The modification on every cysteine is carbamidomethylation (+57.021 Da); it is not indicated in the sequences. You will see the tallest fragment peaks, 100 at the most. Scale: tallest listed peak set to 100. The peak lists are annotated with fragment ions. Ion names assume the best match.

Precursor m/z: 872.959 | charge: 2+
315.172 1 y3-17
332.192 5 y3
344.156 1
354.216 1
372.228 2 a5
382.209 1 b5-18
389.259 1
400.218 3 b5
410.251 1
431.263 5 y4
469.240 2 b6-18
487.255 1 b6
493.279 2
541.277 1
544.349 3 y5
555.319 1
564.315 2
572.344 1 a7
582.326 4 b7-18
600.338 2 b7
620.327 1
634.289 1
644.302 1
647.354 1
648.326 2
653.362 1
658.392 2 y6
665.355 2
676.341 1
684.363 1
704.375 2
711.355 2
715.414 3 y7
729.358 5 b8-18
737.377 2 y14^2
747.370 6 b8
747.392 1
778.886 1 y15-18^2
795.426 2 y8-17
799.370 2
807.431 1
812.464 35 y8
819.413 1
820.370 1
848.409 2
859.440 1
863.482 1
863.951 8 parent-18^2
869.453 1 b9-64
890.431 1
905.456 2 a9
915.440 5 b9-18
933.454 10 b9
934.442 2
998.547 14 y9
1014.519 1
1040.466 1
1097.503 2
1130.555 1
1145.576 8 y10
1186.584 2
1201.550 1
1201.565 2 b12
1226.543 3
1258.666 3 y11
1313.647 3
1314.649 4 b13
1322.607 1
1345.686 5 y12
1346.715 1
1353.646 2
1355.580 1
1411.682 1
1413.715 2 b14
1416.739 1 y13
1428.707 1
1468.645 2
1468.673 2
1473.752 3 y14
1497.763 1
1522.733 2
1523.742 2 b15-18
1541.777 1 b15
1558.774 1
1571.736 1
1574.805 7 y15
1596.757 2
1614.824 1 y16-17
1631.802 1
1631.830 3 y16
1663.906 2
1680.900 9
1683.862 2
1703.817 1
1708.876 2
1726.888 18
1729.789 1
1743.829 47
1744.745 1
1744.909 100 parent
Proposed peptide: LGTGASLM[+15.9949]WPGNIVQGK
Confidence: 99%
Formula: C77H125N21O23S
Share of listed intensity explained: 64%
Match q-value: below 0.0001
Order not shown by the fragments: G16-K17

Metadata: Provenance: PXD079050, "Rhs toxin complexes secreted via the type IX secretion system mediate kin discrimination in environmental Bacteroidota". Organism: Chryseobacterium nematophagum. Experimental condition: material: culture supernatant (secreted proteins); time: overnight culture; extract: TCA precipitation. The protease used was trypsin. The mass spectrometer used for acquisition was timsTOF HT.